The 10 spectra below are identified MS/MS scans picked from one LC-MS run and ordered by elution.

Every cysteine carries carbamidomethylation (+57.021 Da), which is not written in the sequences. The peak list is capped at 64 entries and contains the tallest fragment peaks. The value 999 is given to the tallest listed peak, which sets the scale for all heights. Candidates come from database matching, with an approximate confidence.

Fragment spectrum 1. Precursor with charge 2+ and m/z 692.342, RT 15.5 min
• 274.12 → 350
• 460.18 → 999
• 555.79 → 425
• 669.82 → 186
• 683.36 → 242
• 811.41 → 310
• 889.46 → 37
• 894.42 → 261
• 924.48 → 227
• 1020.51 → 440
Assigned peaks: 683.36: y_6; 811.41: y_7 +Q; 924.48: y_8 +I; 555.79: y_10^2+ +AD; 274.12: b_2 +LC; 460.18: b_4 +AD
Rank 1: LCADIQSQHGVR
Match confidence: 0.90
Formula: C56H94N20O19S
Theoretical neutral mass: 1382.6725 Da
Share of listed intensity explained: 73%
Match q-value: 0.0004
Protein match: 3-oxoacyl-[acyl-carrier-protein] reductase (CHLRE_12g495850v5, A8JDL8)
Order not fixed by the main ion series: L1-C2, A3-D4, S7-R12

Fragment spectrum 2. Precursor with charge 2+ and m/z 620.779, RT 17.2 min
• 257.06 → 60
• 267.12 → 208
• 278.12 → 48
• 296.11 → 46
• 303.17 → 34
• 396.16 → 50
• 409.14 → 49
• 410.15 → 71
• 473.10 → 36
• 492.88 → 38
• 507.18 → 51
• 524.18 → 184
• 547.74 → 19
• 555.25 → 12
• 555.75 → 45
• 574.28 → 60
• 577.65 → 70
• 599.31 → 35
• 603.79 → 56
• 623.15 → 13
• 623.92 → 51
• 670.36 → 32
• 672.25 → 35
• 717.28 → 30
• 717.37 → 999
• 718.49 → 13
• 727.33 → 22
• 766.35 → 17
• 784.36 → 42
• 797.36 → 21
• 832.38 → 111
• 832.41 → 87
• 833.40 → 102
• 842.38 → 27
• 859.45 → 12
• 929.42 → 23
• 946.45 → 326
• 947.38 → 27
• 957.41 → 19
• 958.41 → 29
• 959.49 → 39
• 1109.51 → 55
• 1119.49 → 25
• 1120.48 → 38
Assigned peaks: 717.37: y_6; 832.41: y_7 +D; 946.45: y_8 +N; 1109.51: y_9 +Y; 555.25: y_9^2+; 524.18: b_4; 929.42: y_8-17; 267.12: a_2
Rank 1: MYNDPSMVQR
Match confidence: 0.90
Formula: C51H81N15O17S2
Theoretical neutral mass: 1239.5376 Da
Share of listed intensity explained: 56%
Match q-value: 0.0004
Protein match: biotin synthase (CHLRE_06g261150v5, A0A2K3DMR7)
Order not fixed by the main ion series: P5-R10

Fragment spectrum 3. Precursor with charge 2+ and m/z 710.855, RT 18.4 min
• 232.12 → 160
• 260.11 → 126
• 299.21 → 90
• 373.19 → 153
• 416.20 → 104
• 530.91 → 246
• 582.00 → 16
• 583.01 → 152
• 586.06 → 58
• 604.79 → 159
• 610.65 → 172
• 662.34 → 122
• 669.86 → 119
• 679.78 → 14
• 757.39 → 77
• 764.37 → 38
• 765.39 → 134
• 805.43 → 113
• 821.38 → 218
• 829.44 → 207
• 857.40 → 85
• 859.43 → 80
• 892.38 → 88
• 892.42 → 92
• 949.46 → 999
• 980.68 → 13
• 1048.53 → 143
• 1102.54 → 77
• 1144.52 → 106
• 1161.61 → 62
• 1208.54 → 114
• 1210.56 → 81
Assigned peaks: 764.37: y_8; 821.38: y_9 +G; 892.42: y_10 +A; 949.46: y_11 +G; 1048.53: y_12 +V; 1208.54: y_13 +C; 604.79: y_13^2+; 373.19: b_3 +IVC; 260.11: int VC
Rank 1: IVCVGAGSAGM(ox)GVAR
Match confidence: 0.90
Formula: C57H101N19O19S2
Theoretical neutral mass: 1419.6963 Da
Share of listed intensity explained: 46%
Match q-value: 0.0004
Protein match: Malic enzyme (CHLRE_06g268750v5, A0A2K3DN65)
Order not fixed by the main ion series: I1-V2, S8-R15

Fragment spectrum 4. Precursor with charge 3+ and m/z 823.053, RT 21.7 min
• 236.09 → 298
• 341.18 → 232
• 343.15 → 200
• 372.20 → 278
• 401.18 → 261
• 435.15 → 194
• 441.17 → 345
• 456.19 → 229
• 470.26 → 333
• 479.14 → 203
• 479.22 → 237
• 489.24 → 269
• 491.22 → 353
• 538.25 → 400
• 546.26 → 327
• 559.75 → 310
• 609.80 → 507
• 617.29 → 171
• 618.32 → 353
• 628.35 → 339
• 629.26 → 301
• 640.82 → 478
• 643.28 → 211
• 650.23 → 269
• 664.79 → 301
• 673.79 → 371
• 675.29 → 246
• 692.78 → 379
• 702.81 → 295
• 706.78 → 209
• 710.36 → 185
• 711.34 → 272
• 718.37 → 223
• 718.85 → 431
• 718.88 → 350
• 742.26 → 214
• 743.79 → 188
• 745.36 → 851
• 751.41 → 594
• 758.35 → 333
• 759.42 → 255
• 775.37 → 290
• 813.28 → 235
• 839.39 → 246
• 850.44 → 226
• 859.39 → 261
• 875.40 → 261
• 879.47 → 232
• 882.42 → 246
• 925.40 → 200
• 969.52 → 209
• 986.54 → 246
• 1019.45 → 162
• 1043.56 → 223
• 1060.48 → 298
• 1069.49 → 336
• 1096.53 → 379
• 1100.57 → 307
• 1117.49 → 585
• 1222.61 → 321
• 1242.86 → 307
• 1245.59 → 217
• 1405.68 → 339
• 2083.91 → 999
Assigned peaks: 489.24: y_5; 546.26: y_6 +G; 617.29: y_7 +A; 745.36: y_8 +Q; 1060.48: y_11 +GEE; 1117.49: y_12 +G; 2083.91: y_24; 751.41: b_10; 879.47: b_12 +AG; 1222.61: b_15 +VDE; 401.18: y_4-17; 1069.49: y_25-17^2+
Rank 1: ALGAAPGAAAAGVDEGAGGEEQAGAGEGR
Match confidence: 0.90
Formula: C99H159N33O41
Theoretical neutral mass: 2466.1371 Da
Share of listed intensity explained: 26%
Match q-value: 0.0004
Protein match: Uncharacterized protein (CHLRE_17g696550v5, A0A2K3CNM3)
Order not fixed by the main ion series: A1-A5, P6-A10, A11-G12, V13-E15, G16-A17, G19-E21, A25-R29

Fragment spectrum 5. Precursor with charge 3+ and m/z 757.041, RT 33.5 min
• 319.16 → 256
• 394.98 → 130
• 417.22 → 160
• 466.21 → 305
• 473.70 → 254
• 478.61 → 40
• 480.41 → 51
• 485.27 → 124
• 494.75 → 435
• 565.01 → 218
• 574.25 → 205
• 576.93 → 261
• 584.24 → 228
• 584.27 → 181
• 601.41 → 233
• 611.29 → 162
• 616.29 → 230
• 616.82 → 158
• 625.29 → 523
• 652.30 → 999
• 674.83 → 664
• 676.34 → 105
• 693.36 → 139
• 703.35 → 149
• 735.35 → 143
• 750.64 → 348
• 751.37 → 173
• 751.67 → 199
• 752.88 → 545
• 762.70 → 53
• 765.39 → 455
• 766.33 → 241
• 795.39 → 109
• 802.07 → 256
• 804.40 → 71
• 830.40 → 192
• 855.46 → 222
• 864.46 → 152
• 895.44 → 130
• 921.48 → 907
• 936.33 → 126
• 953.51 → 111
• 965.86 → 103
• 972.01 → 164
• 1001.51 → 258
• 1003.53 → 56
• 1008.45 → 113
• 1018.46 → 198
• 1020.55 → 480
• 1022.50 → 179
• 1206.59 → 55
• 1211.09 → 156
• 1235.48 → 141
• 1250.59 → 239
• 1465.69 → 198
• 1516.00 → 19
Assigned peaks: 652.30: y_5; 765.39: y_6 +L; 864.46: y_7 +V; 921.48: y_8 +G; 1020.55: y_9 +V; 1206.59: y_11 +DA; 466.21: b_4; 676.34: b_6 +PL; 804.40: b_7 +Q; 625.29: b_12^2+; 674.83: b_13^2+ +V; 703.35: b_14^2+ +G; 752.88: b_15^2+ +V; 1003.53: y_9-17; 1022.50: y_19-17^2+; 494.75: b_9-18^2+; 616.29: b_12-18^2+; 751.37: parent-17^3+
Rank 1: AHQEPLQTTGDAVGVLDAYQR
Match confidence: 0.90
Formula: C97H153N29O34
Theoretical neutral mass: 2268.1135 Da
Share of listed intensity explained: 50%
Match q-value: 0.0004
Protein match: Uncharacterized protein (CHLRE_07g315550v5, A0A2K3DIN9)
Order not fixed by the main ion series: A1-E4, P5-L6, T8-G10, D11-A12, D17-R21

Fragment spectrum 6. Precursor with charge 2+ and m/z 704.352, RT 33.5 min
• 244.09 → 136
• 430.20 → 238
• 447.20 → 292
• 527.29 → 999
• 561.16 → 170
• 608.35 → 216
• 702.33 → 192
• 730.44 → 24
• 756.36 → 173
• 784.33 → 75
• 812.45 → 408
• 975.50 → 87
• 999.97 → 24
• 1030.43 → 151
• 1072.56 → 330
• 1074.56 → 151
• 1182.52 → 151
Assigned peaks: 527.29: y_5; 812.45: y_7 +WV; 975.50: y_8 +Y; 1072.56: y_9 +P; 608.35: y_6-18; 447.20: int PYW
Rank 1: YTAPYWVPPSAR
Match confidence: 0.90
Formula: C68H94N16O17
Theoretical neutral mass: 1406.6983 Da
Share of listed intensity explained: 61%
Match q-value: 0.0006
Protein match: Uncharacterized protein (CHLRE_10g461650v5, A0A2K3DBX4)
Order not fixed by the main ion series: Y1-A3, W6-V7, P8-R12

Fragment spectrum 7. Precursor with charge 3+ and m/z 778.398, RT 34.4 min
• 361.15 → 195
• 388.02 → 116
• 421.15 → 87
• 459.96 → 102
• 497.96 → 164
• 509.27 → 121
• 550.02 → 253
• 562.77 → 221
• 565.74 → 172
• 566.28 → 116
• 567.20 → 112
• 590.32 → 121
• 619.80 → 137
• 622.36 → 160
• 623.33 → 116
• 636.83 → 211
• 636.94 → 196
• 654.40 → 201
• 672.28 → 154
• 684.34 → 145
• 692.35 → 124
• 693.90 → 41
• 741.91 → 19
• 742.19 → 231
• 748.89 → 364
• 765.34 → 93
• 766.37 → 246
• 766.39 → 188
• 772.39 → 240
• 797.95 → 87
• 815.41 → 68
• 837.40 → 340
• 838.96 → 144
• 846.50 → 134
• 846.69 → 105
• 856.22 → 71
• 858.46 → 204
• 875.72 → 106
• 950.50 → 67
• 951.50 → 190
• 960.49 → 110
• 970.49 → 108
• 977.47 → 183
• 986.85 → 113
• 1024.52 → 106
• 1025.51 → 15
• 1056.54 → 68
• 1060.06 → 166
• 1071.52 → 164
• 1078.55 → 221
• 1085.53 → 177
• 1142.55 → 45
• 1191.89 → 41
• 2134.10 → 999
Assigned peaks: 509.27: y_4; 766.37: y_6 +EQ; 837.40: y_7 +A; 950.50: y_8 +L; 1078.55: y_9 +Q; 2134.10: y_19; 1142.55: b_11; 692.35: b_13^2+ +LQ; 748.89: b_14^2+ +L; 951.50: y_16-17^2+; 562.77: b_11-18^2+; 619.80: b_12-17^2+; 1085.53: b_20-17^2+; 772.39: parent-18^3+
Rank 1: AQSGAEERIAELQLAEQQSFK
Match confidence: 0.90
Formula: C99H161N29O36
Theoretical neutral mass: 2332.1659 Da
Share of listed intensity explained: 40%
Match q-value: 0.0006
Protein match: Uncharacterized protein (CHLRE_10g434200v5, A8IAV8)
Order not fixed by the main ion series: A1-Q2, S3-E11, E16-Q17, Q18-K21

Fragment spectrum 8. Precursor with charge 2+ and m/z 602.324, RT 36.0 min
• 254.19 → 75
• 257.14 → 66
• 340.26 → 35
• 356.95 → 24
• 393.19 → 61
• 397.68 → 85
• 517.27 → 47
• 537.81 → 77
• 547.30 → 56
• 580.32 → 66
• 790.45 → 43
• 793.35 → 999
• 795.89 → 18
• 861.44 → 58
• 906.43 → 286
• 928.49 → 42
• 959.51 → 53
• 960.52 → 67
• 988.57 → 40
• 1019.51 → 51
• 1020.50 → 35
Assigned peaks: 393.19: y_3 +MSR; 793.35: y_7; 906.43: y_8 +L; 1019.51: y_9 +L
Rank 1: LALLPTSDMSR
Match confidence: 0.90
Formula: C51H90N14O17S
Theoretical neutral mass: 1202.6329 Da
Share of listed intensity explained: 61%
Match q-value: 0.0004
Protein match: Protein kinase domain-containing protein (CHLRE_16g664850v5, A0A2K3CTS3)
Order not fixed by the main ion series: L1-A2, P5-D8, M9-R11

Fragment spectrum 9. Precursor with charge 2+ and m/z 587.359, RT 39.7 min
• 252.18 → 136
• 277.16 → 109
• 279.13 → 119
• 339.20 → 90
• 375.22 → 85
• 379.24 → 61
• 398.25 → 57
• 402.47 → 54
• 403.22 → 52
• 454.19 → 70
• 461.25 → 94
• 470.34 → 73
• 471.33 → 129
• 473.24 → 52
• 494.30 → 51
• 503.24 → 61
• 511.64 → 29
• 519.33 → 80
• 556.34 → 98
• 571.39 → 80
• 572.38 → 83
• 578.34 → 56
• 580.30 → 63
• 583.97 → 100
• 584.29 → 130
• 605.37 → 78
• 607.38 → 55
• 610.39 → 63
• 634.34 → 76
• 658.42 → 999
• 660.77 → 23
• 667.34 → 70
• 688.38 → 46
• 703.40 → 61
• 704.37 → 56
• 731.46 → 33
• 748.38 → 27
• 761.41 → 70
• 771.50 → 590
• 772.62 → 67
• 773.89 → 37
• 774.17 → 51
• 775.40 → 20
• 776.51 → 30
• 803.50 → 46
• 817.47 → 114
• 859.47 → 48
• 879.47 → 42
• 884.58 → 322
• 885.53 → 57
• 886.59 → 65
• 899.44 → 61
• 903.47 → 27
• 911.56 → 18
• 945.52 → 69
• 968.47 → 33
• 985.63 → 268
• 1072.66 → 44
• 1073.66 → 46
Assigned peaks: 470.34: y_4; 571.39: y_5 +T; 658.42: y_6 +S; 771.50: y_7 +L; 884.58: y_8 +I; 985.63: y_9 +T; 1072.66: y_10 +S; 403.22: b_4; 704.37: b_7 +LST; 1073.66: y_10 iso1
Rank 1: TSTILSTPLLK
Match confidence: 0.99
Formula: C53H96N12O17
Theoretical neutral mass: 1172.7016 Da
Share of listed intensity explained: 44%
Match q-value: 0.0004
Protein match: Protein kinase domain-containing protein (CHLRE_06g266250v5, A0A2K3DN02)
Order not fixed by the main ion series: P8-K11

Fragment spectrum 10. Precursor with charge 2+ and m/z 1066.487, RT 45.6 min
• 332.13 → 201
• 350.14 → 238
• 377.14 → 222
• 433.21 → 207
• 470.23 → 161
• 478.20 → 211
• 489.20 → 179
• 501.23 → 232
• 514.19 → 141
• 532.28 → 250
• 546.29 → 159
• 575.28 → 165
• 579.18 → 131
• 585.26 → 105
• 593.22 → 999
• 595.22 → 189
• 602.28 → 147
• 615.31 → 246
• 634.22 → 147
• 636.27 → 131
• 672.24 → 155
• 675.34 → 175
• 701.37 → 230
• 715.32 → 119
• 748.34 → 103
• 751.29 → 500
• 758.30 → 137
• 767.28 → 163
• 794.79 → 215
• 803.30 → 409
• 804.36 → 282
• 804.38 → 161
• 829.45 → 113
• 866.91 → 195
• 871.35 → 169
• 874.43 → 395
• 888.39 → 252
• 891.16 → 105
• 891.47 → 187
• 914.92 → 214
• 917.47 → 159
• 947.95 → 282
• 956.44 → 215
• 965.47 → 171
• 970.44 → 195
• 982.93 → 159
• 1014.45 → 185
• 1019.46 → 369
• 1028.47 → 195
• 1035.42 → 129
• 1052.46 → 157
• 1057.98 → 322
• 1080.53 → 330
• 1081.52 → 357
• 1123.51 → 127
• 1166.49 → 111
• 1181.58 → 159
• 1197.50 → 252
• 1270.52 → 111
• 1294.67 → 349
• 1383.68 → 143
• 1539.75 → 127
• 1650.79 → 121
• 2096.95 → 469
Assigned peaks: 433.21: y_3 +EER; 546.29: y_4 +L; 675.34: y_5 +E; 804.38: y_6 +E; 917.47: y_7 +L; 1080.53: y_8 +Y; 1181.58: y_9 +T; 1294.67: y_10 +I; 1539.75: y_13 +GTS; 965.47: y_16^2+ +FNE; 350.14: b_3 +DSF; 593.22: b_5 +NE; 751.29: b_7 +GT; 1052.46: b_10 +SIT; 1650.79: y_14-18; 332.13: b_3-18; 1035.42: b_10-17; 1197.50: b_11-18; 1057.98: parent-17^2+; 478.20: int SFNE; 1081.52: y_8 iso1
Rank 1: DSFNEGTSITYLEELEER
Match confidence: 0.99
Formula: C91H138N22O37
Theoretical neutral mass: 2130.9593 Da
Share of listed intensity explained: 39%
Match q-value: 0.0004
Protein match: 2-oxoglutarate dehydrogenase, mitochondrial (CHLRE_12g537200v5, A0A2K3D581)
Order not fixed by the main ion series: D1-S2, N4-E5, G6-T7, E16-R18

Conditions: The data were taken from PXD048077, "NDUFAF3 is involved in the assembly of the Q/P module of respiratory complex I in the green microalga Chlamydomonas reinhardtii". In terms of species, the sample is from Chlamydomonas reinhardtii. Conditions of this sample: material: purified mitochondria; extract: immunoprecipitation eluate. Digestion enzyme: trypsin. Spectra were acquired on Q Exactive.